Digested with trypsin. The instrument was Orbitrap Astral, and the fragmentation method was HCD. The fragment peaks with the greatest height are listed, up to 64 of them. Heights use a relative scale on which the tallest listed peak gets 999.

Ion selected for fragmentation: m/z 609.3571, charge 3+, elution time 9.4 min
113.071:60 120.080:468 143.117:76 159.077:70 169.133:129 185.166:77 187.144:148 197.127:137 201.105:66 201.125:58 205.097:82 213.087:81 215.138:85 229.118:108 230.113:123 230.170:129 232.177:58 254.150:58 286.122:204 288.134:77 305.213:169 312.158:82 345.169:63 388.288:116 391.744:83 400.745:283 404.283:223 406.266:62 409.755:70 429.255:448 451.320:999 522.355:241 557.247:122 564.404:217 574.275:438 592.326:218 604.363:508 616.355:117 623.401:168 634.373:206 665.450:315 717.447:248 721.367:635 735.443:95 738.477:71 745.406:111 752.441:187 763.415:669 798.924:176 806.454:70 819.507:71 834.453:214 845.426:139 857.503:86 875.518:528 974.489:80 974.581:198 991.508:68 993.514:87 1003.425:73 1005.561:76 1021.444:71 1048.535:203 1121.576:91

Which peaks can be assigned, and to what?
286.122 → int. PMG
305.213 → whole tag
404.283 → b1
451.320 → y1
564.404 → y2
634.373 → b3
665.450 → y3
745.406 → b4-H2O
763.415 → b4
991.508 → b6
1048.535 → b7

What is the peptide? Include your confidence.
[+304.2071]-VTEEPMGITLK[+304.2071]
Confidence: 99%